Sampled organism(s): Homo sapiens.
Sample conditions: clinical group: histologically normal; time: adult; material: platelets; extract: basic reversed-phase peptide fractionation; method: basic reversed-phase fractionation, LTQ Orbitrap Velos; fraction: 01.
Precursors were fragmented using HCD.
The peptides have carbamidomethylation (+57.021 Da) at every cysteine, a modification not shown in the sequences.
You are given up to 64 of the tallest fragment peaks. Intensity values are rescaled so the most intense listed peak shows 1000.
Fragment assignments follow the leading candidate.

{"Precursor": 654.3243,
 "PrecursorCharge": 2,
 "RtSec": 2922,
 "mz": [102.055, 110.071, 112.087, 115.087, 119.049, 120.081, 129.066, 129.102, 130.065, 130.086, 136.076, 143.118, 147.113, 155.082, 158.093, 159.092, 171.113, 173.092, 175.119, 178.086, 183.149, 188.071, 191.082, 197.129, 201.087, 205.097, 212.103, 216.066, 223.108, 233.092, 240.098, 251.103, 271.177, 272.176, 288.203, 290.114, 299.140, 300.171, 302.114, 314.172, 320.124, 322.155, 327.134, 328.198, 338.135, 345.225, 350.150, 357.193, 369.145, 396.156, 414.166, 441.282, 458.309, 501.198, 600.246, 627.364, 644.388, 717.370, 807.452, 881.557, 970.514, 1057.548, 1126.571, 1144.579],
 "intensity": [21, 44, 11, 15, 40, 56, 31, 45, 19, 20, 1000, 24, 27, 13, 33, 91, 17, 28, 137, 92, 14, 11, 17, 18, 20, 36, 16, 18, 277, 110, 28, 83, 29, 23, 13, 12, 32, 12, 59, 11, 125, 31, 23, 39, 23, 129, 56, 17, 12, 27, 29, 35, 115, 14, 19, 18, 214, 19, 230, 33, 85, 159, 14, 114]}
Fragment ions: 112.087 = imm R-NH3, 136.076 = imm Y, 143.118 = internal IG-CO, 158.093 = y1-NH3, 159.092 = imm W, 171.113 = internal IG, 175.119 = y1, 223.108 = a2, 233.092 = b2-H2O, 251.103 = b2, 271.177 = y2-NH3, 272.176 = internal WI-CO, 288.203 = y2, 299.140 = internal YY-CO, 300.171 = internal WI, 320.124 = b3-H2O, 322.155 = internal YW-CO, 327.134 = internal YY, 328.198 = y3-NH3, 338.135 = b3, 345.225 = y3, 350.150 = internal YW, 357.193 = internal WIG, 396.156 = internal SYY-H2O, 414.166 = internal SYY, 441.282 = y4-NH3, 458.309 = y4, 501.198 = b4, 600.246 = internal SYYW, 627.364 = y5-NH3, 644.388 = y5, 807.452 = y6, 970.514 = y7, 1057.548 = y8, 1126.571 = y9-H2O, 1144.579 = y9
Candidates:
* YSSYYWIGIR | 99%
Modified residues: none
Chemical formula: C64H86N14O16
Mass error: -0.4 ppm
Protein match: P-selectin (SELP, P16109)
Residues: 86-95
Organism: Homo sapiens
Order taken from the database: none